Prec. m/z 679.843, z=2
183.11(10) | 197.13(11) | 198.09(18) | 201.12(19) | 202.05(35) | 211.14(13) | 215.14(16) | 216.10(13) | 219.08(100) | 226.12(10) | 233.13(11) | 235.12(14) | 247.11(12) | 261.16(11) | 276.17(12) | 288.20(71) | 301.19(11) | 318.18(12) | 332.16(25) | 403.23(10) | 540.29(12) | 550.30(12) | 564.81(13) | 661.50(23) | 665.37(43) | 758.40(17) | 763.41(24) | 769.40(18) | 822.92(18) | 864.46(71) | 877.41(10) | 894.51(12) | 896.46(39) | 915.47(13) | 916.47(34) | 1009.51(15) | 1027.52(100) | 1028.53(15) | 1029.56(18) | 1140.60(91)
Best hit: AM[Oxidation]IYTNVFDLR 99%
PTMs: oxidation on M2
Chemical formula: C61H95N15O18S
Monoisotopic mass: 1357.6700 Da
Backbone bonds with an ion: 7 of 10
Protein: Iron compound ABC transporter, ATP-binding protein (CT0943, Q8KDV1)
Protein positions: 130-140
Residues the ladder does not order: A1-M2, N6-V7, L10-R11
Labelled peaks: 198.09 = TN-H2O internal; 216.10 = TN internal; 219.08 = b2+; 288.20 = y2+; 332.16 = b3+; 403.23 = y3+; 550.30 = y4+; 763.41 = y6+; 864.46 = y7+; 1009.51 = y8-H2O+; 1027.52 = y8+; 1140.60 = y9+

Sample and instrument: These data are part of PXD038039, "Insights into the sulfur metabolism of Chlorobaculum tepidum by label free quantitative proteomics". The origin of the sample is Chlorobaculum tepidum TLS. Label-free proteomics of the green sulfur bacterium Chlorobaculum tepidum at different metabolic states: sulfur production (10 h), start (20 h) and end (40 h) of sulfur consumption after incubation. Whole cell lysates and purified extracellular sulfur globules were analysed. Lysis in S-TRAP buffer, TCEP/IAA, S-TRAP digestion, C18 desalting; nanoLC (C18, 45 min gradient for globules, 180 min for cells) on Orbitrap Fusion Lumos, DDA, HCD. Experimental condition: material: whole cell lysate; time: 20 hours post incubation. The digest was prepared with trypsin. The technique used to fragment the peptides was HCD.